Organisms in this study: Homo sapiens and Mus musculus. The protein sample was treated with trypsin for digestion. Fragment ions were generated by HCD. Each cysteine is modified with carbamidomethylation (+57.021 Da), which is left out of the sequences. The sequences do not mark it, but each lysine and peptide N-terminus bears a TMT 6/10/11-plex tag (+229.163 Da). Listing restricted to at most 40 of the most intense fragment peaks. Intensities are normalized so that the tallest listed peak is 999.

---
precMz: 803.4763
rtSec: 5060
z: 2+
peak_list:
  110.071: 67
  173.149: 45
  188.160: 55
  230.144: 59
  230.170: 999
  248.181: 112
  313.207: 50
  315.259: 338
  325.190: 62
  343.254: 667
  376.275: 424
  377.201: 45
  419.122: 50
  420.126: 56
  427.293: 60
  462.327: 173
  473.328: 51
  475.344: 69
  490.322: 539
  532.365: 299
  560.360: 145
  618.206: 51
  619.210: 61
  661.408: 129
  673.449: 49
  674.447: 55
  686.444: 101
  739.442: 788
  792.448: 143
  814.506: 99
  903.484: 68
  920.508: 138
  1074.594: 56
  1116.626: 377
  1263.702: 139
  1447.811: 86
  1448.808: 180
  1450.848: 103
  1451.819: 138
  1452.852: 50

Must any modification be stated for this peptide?
No.

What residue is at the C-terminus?
It is lysine (K).

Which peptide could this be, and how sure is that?
LFPVQMEGVK (near certain)

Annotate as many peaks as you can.
376.28 is y1, 475.34 is y2, 532.37 is y3, 661.41 is y4, 792.45 is y5, 920.51 is y6, 1116.63 is y8, 1263.70 is y9, 343.25 is b1, 490.32 is b2, 686.44 is b4, 814.51 is b5, 1074.59 is b7, 903.48 is y6-NH3, 315.26 is a1, 462.33 is a2, 230.17 is cleaved tag

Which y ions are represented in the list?
y1, y2, y3, y4, y5, y6, y8 and y9.

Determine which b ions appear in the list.
b1, b2, b4, b5 and b7.

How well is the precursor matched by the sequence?
The m/z should be 803.4756 in theory, so the error is +0.9 ppm.

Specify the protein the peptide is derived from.
Mitochondrial import receptor subunit TOM40 homolog (Tomm40, Q9QYA2, Mus musculus), residues 93 to 102.